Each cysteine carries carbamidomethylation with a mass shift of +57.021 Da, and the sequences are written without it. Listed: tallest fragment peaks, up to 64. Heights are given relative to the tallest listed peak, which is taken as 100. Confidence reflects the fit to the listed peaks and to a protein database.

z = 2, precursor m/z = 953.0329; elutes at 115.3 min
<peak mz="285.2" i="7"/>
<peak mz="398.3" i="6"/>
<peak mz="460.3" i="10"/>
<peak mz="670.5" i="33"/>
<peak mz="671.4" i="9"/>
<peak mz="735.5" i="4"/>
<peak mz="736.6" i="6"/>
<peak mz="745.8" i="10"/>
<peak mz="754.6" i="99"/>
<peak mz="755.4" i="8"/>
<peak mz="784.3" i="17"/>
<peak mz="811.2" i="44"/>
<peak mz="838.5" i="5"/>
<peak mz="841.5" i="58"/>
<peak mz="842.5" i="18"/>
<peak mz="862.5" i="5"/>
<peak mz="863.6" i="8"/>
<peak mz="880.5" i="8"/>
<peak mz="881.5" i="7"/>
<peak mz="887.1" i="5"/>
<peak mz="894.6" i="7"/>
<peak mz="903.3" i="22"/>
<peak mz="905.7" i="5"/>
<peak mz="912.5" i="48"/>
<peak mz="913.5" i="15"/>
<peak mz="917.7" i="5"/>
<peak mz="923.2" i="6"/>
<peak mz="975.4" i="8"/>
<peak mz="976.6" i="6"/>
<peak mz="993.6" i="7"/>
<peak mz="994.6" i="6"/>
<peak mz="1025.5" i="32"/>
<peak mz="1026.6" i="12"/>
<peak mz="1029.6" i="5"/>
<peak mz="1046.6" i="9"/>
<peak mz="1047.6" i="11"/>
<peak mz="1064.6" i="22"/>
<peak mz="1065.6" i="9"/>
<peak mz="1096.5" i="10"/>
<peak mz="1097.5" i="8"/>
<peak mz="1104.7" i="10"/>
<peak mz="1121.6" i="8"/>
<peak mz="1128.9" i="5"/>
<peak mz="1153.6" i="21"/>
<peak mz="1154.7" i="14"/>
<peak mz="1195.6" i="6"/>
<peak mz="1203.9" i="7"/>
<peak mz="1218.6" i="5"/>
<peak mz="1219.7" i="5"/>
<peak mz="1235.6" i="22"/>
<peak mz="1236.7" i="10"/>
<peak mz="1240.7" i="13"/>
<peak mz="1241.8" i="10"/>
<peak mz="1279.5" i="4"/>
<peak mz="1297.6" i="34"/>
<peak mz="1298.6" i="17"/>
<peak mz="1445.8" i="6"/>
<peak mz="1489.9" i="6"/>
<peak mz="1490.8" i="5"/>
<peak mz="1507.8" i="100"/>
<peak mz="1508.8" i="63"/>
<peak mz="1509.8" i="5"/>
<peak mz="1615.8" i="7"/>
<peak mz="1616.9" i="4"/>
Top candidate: ANVLPLGSGALAGNPLGIDR
Confidence: 0.99
Chemical formula: C83H141N25O26 | Calculated mass: 1904.0480 Da | Explained intensity: 87% | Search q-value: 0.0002 | Neutral mass: 1904.051 Da | Order not fixed by the main ion series: N2-V3, P5-L6, P15-L16, G17-I18, D19-R20
Annotated peaks:
285.2  b3
398.3  b4
460.3  y4
670.5  y6
671.4  y6 M+1
735.5  b8-NH3
754.6  y16++
784.3  y7
811.2  y17++
841.5  y8
842.5  y8 M+1
862.5  b10-H2O
863.6  b10-NH3
880.5  b10
894.6  y9-H2O
912.5  y9
913.5  y9 M+1
917.7  y19++
993.6  b11
994.6  b11 M+1
1025.5  y10
1026.6  y10 M+1
1046.6  b12-H2O
1047.6  b12-NH3
1064.6  b12
1065.6  b12 M+1
1096.5  y11
1097.5  y11 M+1
1104.7  b13-NH3
1121.6  b13
1153.6  y12
1154.7  y12 M+1
1218.6  b14-NH3
1235.6  b14
1236.7  b14 M+1
1240.7  y13
1241.8  y13 M+1
1297.6  y14
1298.6  y14 M+1
1445.8  b16
1489.9  y16-H2O
1507.8  y16
1508.8  y16 M+1
1615.8  b18
1616.9  b18 M+1

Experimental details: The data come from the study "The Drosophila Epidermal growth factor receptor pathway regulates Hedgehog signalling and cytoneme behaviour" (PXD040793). Sample species: Drosophila melanogaster. Experimental condition: material: whole larvae; genotype: act-Gal4, Gal80ts > UAS-Ihog-RFP; treatment: RFP-Trap pull-down of Ihog-RFP; time: 18 h transgene expression; extract: RFP-Trap immunoprecipitate. Protease used: trypsin. Instrument and fragmentation method: LTQ Orbitrap Velos, CID. Expect fragment mass errors of up to 0.5 m/z.